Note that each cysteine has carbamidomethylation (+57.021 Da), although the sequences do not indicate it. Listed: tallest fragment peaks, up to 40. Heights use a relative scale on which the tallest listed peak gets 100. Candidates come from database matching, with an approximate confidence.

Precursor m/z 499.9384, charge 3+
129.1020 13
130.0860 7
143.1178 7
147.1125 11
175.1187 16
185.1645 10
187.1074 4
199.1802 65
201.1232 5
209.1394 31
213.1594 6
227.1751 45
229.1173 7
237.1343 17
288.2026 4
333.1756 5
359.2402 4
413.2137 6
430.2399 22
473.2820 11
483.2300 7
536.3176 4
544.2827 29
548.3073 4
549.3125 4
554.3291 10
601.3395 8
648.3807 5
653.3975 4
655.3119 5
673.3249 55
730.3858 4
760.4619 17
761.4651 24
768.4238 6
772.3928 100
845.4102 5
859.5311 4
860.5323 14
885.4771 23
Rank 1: KPLAGSVDEQNALR
Conf.: probable, 90%
Modifications: none
Share of listed intensity explained: 12%
Bonds covered: 8 of 13
Protein: Wee1-like protein kinase (WEE1, P30291)
Measured neutral mass: 1496.793 Da
Order not shown by the fragments: K1-S6
Marked peaks: 175.1187 -> y1+, 288.2026 -> y2+, 359.2402 -> y3+, 473.2820 -> y4+, 601.3395 -> y5+, 730.3858 -> y6+, 845.4102 -> y7+, 554.3291 -> b6+, 653.3975 -> b7+, 768.4238 -> b8+, 536.3176 -> b6-H2O+

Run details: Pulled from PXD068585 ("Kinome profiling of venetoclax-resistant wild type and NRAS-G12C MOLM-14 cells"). Material from Homo sapiens was analysed. Experimental condition: strain: MOLM-14; material: cells; genotype: NRAS G12C; extract: multiplexed kinase inhibitor bead enrichment. Proteolysis was carried out with trypsin. Tandem mass spectra were obtained on Q Exactive HF by means of HCD fragmentation.